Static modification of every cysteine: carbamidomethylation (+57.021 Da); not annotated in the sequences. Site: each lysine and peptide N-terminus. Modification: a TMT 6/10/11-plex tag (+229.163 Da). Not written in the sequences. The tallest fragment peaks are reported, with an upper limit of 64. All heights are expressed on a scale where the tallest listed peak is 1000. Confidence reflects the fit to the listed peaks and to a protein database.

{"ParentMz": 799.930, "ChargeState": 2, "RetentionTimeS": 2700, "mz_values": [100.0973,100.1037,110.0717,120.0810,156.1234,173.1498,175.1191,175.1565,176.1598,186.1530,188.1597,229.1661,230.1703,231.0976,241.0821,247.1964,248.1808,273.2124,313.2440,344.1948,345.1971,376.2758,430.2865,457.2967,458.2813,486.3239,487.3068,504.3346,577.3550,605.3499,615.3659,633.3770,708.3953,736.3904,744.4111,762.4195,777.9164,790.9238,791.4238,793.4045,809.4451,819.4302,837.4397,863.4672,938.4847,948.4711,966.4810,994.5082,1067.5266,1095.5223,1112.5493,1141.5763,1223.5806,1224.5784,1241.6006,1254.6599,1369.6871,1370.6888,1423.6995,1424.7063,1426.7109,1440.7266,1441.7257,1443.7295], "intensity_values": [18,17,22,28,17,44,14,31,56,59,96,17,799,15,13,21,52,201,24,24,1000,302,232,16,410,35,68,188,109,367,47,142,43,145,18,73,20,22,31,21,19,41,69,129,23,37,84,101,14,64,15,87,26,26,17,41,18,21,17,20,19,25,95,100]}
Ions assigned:
y1 +K: 376.2758
y2 +Q: 504.3346
y3 +E: 633.3770
y4 +E: 762.4195
y5 +T: 863.4672
y6 +M: 994.5082
y7 +F: 1141.5763
y8 +I: 1254.6599
b1 +D: 345.1971
b2 +I: 458.2813
b3 +F: 605.3499
b4 +M: 736.3904
b5 +T: 837.4397
b6 +E: 966.4810
b7 +E: 1095.5223
b8 +Q: 1223.5806
y2-H2O: 486.3239
y2-NH3: 487.3068
y3-H2O: 615.3659
y4-H2O: 744.4111
b5-H2O: 819.4302
b6-H2O: 948.4711
a2: 430.2865
a3: 577.3550
a4: 708.3953
a5: 809.4451
a6: 938.4847
a7: 1067.5266
prec-H2O^2: 790.9238
internal-TE: 231.0976
imm. F: 120.0810
cleaved tag: 230.1703
prec-H2O^2 13C: 791.4238
b8 13C: 1224.5784
Rank 1: DIFMTEEQK, confident
Explained intensity: 81%
Bonds covered: 8 of 8
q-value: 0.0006
Neutral mass: 1597.845 Da
Stretches of unproven order: none

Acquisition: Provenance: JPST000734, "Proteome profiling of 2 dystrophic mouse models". The sample under study is from Mus musculus. Enzyme used for proteolysis: trypsin. Data were collected with HCD fragmentation on Q Exactive.